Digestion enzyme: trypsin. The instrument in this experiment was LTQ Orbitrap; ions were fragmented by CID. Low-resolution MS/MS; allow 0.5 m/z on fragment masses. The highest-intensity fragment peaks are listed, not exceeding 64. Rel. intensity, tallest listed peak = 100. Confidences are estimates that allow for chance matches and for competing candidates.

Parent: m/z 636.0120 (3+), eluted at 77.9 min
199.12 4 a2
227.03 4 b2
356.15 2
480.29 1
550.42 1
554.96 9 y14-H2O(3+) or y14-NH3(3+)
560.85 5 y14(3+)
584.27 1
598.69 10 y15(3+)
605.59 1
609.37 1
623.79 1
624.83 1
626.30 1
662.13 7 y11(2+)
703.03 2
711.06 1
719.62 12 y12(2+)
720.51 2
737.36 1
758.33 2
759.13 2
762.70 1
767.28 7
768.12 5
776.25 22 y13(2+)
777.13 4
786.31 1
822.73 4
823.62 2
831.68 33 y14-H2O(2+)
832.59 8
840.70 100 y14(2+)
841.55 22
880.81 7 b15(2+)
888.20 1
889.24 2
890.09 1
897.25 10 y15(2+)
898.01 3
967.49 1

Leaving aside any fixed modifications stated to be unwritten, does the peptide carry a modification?
No modifications to list.

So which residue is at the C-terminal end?
K = lysine.

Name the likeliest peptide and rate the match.
IIEIDLNKTEKEAFDK (confidence 0.99)

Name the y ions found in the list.
y11, y12, y13, y14 and y15.